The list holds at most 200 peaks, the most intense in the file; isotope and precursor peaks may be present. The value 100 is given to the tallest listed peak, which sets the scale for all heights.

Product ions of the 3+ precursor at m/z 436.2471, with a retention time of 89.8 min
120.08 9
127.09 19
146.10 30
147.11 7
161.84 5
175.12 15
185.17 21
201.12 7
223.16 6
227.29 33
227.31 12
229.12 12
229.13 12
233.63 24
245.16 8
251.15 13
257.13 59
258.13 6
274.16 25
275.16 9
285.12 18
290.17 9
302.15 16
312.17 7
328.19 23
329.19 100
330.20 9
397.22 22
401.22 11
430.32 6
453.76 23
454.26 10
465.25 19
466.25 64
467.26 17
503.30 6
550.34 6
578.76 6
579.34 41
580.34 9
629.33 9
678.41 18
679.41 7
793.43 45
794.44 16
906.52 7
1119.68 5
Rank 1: [Delta:H(2)C(2)]-QFVIDVLHPGR, probability 85%; something unlisted, probability 15%
Precursor error: +0.1 ppm
Precursor neutral mass: 1305.719 Da
Stretches of unproven order: Q1-F2, P9-G10
Labelled peaks: immonium F (120.08), a1 (127.09), y1 (175.12), internal ID-CO (201.12), internal LH-CO (223.16), internal ID (229.12), y4^2+ (233.63), internal LH (251.15), a2 (274.16), a2 isotope (275.16), b2-NH3 (285.12), y5^2+ (290.17), b2 (302.15), y3-NH3 (312.17), internal VID (328.19), y3 (329.19), y3 isotope (330.20), y7^2+ (397.22), b3 (401.22), y8^2+ (453.76), y8^2+ isotope (454.26), internal DVLH (465.25), y4 (466.25), y4 isotope (467.26), y9^2+ (503.30), y5 (579.34), y5 isotope (580.34), b5 (629.33), y6 (678.41), y6 isotope (679.41), y7 (793.43), y7 isotope (794.44), y8 (906.52)

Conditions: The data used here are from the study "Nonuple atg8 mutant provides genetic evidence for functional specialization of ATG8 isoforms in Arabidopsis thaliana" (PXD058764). The biological source of the sample is Arabidopsis thaliana. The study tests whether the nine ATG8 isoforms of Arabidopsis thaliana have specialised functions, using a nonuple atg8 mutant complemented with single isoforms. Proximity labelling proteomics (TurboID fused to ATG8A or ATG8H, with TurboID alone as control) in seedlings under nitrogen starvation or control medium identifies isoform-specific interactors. Experimental condition: strain: Col-0; material: seedlings, 7-day-old; extract: streptavidin pull-down of biotinylated proteins, on-bead trypsin digest. Protein digestion was performed with trypsin. The fragmentation method was HCD, and the measurements were made on Orbitrap Exploris 480.